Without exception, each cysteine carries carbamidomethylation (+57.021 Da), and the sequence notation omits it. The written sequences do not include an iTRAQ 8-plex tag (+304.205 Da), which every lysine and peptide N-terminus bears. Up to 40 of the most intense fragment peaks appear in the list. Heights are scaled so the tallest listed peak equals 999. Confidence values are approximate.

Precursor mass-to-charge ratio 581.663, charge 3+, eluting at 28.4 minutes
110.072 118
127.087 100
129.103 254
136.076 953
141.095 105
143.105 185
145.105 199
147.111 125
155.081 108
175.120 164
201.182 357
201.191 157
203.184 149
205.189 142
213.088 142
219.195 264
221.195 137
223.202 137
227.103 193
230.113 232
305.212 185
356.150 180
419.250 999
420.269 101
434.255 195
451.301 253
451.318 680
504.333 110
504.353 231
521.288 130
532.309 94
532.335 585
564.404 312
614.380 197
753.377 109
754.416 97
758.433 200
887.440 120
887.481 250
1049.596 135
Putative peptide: NLPEEYELK [99%]
Elemental formula: C65[13C]14H127N17[15N]2O24
Calculated monoisotopic mass: 1741.9712 Da
Intensity explained: 49%
Bond coverage: 6 of 8
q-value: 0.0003
Measured neutral mass: 1741.967 Da
Stretches of unproven order: P3-E4, Y6-E7
Peak identities:
136.076 imm. Y
227.103 int. PE
305.212 tag ion
419.250 b(1)
451.318 y(1)
504.353 a(2)
532.335 b(2)
564.404 y(2)
758.433 b(4)
887.481 b(5)

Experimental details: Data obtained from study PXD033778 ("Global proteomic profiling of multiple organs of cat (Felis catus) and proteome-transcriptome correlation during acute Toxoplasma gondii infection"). The sample material stems from Felis catus. The sample: time: 7 days post-infection. Protein cleavage by trypsin. Note that the instrument was TripleTOF 5600.